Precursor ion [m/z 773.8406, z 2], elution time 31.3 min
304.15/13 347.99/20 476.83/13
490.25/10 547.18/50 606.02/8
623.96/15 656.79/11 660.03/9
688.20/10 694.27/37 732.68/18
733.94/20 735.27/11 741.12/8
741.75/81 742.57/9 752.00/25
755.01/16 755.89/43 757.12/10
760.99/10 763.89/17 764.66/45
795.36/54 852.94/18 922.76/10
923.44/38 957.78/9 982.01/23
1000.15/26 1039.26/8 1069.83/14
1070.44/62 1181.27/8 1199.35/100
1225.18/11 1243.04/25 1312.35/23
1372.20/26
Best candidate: M[Oxidation]SIEM[Oxidation]GATFGWER, 99%
Molecular formula: C66H99N17O22S2
Calculated monoisotopic mass: 1545.6592 Da
Precursor mass error: +4.8 ppm
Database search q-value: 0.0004
Neutral mass: 1545.667 Da
Residues whose order the peaks leave open: M1-S2, G6-A7
Fragment ions:
304.15 → y2
347.99 → b3
476.83 → b4
490.25 → y3
547.18 → y4
606.02 → b5-18
623.96 → b5
656.79 → y11(2+)
694.27 → y5
733.94 → b7-18
752.00 → b7
764.66 → prec-18(2+)
795.36 → y6
852.94 → b8
923.44 → y8
1000.15 → b9
1039.26 → b10-18
1070.44 → y9
1181.27 → y10-18
1199.35 → y10
1225.18 → b11-18
1312.35 → y11
1372.20 → b12

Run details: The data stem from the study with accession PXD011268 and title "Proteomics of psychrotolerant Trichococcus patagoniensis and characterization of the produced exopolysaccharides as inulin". The origin of the sample is Trichococcus patagoniensis. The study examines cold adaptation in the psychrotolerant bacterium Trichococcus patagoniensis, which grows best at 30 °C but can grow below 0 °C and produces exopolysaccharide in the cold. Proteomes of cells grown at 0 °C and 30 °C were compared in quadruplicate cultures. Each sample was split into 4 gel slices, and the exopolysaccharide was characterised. Digested with trypsin. The measurements used LTQ Orbitrap as the mass spectrometer and CID for fragmentation. Low-resolution MS/MS; allow 0.5 m/z on fragment masses.